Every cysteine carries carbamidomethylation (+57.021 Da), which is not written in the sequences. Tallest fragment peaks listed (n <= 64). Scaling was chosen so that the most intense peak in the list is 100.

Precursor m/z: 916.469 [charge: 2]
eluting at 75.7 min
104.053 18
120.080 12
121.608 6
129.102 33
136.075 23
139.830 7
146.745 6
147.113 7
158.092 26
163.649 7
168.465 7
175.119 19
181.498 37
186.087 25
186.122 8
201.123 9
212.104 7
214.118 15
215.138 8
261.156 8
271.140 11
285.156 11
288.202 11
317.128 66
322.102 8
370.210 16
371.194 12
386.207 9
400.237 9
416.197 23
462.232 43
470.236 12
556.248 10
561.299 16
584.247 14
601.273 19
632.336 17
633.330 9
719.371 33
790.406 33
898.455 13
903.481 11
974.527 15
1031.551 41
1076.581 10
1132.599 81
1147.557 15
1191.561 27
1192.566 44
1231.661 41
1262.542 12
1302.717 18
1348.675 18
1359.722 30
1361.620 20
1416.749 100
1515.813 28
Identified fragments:
mz,ion
147.11,y(1) +K
261.16,y(2) +N
462.23,y(4) +SN
561.30,y(5) +V
632.34,y(6) +A
719.37,y(7) +S
790.41,y(8) +A
903.48,y(9) +L
974.53,y(10) +A
1031.55,y(11) +G
1132.60,y(12) +T
1231.66,y(13) +V
1302.72,y(14) +A
1359.72,y(15) +G
1416.75,y(16) +G
1515.81,y(17) +V
186.09,b(2) +NA
317.13,b(3) +M
416.20,b(4) +V
601.27,b(7) +GGA
129.10,y(1)-18
584.25,b(7)-17
158.09,a(2)
201.12,internal VT
214.12,internal VGG
285.16,internal VGGA
104.05,immonium M
Call: NAMVGGAVTGALASAVSNNK, probability 99%
Calculated monoisotopic mass: 1830.9258 Da | Matched intensity: 65% | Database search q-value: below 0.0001 | Species: Pisum sativum | Stretches of unproven order: N1-A2, S17-N18

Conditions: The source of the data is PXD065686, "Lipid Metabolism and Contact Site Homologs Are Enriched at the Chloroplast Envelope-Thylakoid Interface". The biological material was derived from Lathyrus oleraceus. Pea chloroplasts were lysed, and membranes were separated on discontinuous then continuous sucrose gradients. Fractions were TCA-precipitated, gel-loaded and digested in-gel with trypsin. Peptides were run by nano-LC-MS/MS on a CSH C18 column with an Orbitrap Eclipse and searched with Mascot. Digested with trypsin. Acquisition instrument: Orbitrap Eclipse.